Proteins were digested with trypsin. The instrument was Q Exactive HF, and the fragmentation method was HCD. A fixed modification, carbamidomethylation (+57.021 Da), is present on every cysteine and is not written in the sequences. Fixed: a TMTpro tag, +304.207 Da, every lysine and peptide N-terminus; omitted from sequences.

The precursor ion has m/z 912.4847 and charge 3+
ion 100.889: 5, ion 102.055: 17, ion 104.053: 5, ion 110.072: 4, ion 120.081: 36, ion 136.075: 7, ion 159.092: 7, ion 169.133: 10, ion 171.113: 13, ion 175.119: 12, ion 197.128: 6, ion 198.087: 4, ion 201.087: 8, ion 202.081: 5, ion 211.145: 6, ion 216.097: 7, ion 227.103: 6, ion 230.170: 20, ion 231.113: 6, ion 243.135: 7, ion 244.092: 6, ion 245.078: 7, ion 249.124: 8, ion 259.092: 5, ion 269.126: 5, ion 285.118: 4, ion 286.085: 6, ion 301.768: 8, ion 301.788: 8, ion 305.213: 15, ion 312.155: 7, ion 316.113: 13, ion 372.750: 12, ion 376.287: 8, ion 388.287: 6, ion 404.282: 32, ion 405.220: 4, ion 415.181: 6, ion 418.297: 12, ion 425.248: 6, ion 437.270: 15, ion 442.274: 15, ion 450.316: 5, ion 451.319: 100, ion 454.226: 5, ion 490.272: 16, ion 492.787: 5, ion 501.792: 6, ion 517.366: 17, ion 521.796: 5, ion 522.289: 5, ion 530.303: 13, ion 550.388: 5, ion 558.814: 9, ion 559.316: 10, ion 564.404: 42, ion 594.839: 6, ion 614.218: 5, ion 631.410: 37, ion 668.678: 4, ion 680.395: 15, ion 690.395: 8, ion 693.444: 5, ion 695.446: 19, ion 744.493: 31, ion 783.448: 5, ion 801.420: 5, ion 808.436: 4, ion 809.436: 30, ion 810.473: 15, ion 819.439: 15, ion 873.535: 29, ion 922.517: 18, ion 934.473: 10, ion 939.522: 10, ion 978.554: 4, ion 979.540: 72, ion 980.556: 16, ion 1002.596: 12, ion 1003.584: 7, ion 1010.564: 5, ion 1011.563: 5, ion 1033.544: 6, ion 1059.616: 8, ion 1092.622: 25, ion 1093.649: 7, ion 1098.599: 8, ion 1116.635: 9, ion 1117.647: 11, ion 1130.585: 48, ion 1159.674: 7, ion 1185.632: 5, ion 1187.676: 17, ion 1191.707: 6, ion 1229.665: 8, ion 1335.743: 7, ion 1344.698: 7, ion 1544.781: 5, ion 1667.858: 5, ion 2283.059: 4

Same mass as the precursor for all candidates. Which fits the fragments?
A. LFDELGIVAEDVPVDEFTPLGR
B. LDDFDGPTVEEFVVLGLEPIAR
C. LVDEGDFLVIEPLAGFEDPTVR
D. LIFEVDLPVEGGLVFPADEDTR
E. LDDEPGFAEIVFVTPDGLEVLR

A = LFDELGIVAEDVPVDEFTPLGR. Match counts for b and y ions: 17 for A, 2 for B, 3 for C, 2 for D and 3 for E.

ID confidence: confident
Labelled peaks: {"y1": 175.119, "y4": 442.274, "y6": 690.395, "y7": 819.439, "y8": 934.473, "y9": 1033.544, "y10": 1130.585, "y11": 1229.665, "y12": 1344.698, "y14": 1544.781, "b1": 418.297, "b3": 680.395, "b4": 809.436, "b5": 922.517, "b6": 979.540, "b7": 1092.622, "b8": 1191.707, "y4-NH3": 425.248, "y7-H2O": 801.420, "internal DVP": 312.155, "internal AED": 316.113, "internal DELG": 415.181, "E immonium": 102.055, "F immonium": 120.081, "whole tag": 305.213}
Probable second peptide in the scan: VLNLEEGGAFTNSSAEDMLK [z=3] - y1 451.319, b2 517.366, y2 564.404, b3 631.410, y3 695.446, b4 744.493, y4 810.473, b5 873.535, y5 939.522